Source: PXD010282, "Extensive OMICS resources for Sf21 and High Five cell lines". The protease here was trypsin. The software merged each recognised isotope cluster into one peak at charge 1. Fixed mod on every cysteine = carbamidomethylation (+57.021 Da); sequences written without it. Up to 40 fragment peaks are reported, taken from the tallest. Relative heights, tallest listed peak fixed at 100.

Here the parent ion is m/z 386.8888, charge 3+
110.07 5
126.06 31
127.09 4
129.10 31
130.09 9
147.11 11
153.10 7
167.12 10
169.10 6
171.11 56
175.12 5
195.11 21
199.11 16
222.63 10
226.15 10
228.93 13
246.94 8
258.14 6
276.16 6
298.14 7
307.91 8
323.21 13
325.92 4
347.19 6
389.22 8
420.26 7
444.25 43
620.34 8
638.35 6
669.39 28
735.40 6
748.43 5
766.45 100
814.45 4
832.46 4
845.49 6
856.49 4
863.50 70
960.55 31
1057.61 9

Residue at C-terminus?
Residue: lysine (K).

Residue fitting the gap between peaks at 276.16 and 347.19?
The gap equals 71.03 and corresponds to alanine (A), which has a residue mass of 71.04.

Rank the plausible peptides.
* TPPPPPKPAEK	firm, 99%

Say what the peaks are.
147.11 y(1); 276.16 y(2); 347.19 y(3); 444.25 y(4); 222.63 y(4) 2+; 669.39 y(6); 766.45 y(7); 863.50 y(8); 960.55 y(9); 1057.61 y(10); 199.11 b(2); 129.10 y(1)-H2O; 130.09 y(1)-NH3; 258.14 y(2)-H2O; 748.43 y(7)-H2O; 845.49 y(8)-H2O; 171.11 a(2); 167.12 int PP-CO; 169.10 int PA; 195.11 int PP; 226.15 int PK; 298.14 int PAE; 323.21 int PPK; 389.22 int PPPP; 420.26 int PPPK; 620.34 int PPKPAE